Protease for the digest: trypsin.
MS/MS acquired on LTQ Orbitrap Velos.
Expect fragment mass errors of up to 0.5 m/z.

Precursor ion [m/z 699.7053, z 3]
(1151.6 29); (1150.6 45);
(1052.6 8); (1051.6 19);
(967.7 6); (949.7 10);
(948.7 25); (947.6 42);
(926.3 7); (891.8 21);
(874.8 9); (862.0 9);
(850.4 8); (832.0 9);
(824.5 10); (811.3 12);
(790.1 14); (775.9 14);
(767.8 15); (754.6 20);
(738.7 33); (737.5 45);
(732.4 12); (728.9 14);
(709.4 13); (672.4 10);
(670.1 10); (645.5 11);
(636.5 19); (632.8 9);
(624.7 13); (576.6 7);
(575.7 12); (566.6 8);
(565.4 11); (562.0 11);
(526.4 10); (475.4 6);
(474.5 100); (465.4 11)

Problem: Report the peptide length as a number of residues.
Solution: Residue count: 18.

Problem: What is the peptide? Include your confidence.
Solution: VTFELFADKVPITAENFR
Chance of being right: 0.99
Alternatives: none close

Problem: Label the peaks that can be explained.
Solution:
m/z 474.5: y8++
m/z 526.4: b9++
m/z 565.4: y4
m/z 624.7: b11++
m/z 636.5: y5
m/z 645.5: y11++
m/z 737.5: y6 or b6
m/z 754.6: y13++
m/z 811.3: y14++
m/z 947.6: y8
m/z 948.7: y8 isotope
m/z 1051.6: b9
m/z 1052.6: b9 isotope
m/z 1150.6: b10
m/z 1151.6: b10 isotope

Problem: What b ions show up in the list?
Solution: b9, b10 and b11.

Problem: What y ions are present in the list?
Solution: y4, y5, y8, y11, y13 and y14.

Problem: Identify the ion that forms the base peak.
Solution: m/z 474.5 is labelled y8++, which refers to the last 8 residues (PITAENFR), charge 2+.